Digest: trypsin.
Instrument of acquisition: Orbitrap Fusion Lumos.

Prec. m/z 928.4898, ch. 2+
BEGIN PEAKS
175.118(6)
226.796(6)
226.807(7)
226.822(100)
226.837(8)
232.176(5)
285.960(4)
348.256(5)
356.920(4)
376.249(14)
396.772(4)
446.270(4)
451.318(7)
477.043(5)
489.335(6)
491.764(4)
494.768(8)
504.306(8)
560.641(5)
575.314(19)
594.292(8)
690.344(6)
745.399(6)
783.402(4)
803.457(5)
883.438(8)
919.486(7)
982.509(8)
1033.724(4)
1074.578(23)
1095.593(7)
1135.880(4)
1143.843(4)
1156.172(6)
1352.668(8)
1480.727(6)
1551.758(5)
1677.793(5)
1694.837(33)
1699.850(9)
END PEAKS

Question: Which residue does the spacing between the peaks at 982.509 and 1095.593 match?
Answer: Observed 113.084, residue mass 113.084, matched to leucine or isoleucine (L/I).

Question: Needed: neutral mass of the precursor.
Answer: Computed: 1854.965 Da. Method: (m/z − 1.00728) × 2.

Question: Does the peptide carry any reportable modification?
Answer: Yes. Reportable: a TMTpro tag on the N-terminus and deamidation on N9.

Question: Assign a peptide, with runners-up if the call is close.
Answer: (tmtpro)-AQYDTVLAN(deam)EVTAR (99%)

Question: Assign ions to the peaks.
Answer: 175.118 y1 | 446.270 y4 | 575.314 y5 | 690.344 y6 | 1074.578 y10 | 1352.668 y12 | 1480.727 y13 | 376.249 b1 | 504.306 b2 | 883.438 b5 | 982.509 b6 | 1095.593 b7 | 348.256 a1 | 919.486 parent-H2O++

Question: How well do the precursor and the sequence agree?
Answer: From the calculated m/z, 928.4897, an error of +0.1 ppm follows.

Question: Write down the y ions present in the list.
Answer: y1, y4, y5, y6, y10, y12 and y13.

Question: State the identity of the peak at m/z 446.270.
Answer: m/z 446.270 is identified as y4, representing the last 4 residues (VTAR), charge 1+.

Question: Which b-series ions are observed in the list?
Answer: b1, b2, b5, b6 and b7.